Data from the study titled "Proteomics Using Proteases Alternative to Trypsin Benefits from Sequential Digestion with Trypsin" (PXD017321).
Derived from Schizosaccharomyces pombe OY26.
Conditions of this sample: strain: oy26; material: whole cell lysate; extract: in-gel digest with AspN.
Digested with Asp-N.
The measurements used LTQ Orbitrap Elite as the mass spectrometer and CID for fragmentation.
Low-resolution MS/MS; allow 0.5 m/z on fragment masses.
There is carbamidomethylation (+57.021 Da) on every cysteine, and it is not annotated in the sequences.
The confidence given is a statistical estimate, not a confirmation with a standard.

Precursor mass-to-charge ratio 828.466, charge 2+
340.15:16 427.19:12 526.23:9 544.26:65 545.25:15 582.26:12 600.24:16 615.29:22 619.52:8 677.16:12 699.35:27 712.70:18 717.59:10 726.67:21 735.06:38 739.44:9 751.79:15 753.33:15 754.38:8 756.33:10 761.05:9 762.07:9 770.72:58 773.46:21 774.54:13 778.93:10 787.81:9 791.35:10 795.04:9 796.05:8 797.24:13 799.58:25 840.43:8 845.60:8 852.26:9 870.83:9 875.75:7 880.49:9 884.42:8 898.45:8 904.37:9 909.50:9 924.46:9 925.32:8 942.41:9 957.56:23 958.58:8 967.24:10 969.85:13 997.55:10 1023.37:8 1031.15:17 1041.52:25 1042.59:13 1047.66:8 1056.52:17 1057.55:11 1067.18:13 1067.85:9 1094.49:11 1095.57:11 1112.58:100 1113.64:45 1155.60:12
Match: DVGTKVVKDVAPLESV
Confidence: 0.99
Not ruled out: none
Modified residues: none | Chemical formula: C73H126N18O25 | Bond coverage: 7 of 15 | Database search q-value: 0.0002 | Source protein: Small ribosomal subunit protein eS1B (rps102, O94438) | Protein positions: 237-252
Fragment matches: b11 = 1112.58 | y5 = 544.26 | y15^2 = 770.72 | b11 M+1 = 1113.64 | b7 = 699.35 | b10 = 1041.52 | y9 = 957.56 | y6 = 615.29 | y10 = 1056.52 | b6 = 600.24 | y5 M+1 = 545.25 | b10 M+1 = 1042.59 | y11 = 1155.60 | b6-18 = 582.26 | y10 M+1 = 1057.55 | b11-18 = 1094.49 | b9 = 942.41 | y5-18 = 526.23 | b9-18 = 924.46 | y9 M+1 = 958.58